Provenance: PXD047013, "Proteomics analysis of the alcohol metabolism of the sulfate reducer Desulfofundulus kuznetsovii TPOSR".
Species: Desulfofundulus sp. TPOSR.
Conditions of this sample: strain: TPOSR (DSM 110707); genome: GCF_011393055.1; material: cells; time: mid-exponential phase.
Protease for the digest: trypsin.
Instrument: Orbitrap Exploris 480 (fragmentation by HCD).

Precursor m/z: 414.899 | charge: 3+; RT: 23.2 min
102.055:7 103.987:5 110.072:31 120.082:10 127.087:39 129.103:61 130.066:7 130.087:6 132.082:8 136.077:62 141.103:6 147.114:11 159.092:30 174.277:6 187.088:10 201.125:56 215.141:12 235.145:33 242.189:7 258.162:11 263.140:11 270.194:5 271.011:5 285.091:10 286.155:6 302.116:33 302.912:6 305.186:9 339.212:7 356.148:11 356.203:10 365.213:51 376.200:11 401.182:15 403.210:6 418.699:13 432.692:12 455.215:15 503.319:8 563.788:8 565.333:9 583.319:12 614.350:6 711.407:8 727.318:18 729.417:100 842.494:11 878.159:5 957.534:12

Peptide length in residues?
10 amino acid residues.

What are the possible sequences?
VWDIPEEVKK, 0.99

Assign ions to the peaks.
imm(E) 102.055
y(1)-H2O 129.103
y(1)-NH3 130.087
y(1) 147.114
imm(W) 159.092
a(2) 258.162
b(2) 286.155
int. PEE 356.148
y(6)-H2O++ 356.203
y(6)++ 365.213
b(3) 401.182
int. DIPE 455.215
y(4) 503.319
y(9)-NH3++ 563.788
y(5)-H2O 614.350
y(6)-H2O 711.407
y(6) 729.417
y(7) 842.494
y(8) 957.534

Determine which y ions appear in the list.
y1, y4, y6, y7 and y8.

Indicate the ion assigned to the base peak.
Ion: y(6). m/z: 729.417. Corresponds to the last 6 residues (PEEVKK), charge 1+.

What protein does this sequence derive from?
BFD-like [2Fe-2S] binding domain-containing protein (SAMN02745219_01412, A0A1M6F9S6, Desulfofundulus thermosubterraneus), residues 167 to 176.

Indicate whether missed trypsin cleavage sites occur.
1 skipped, after K9.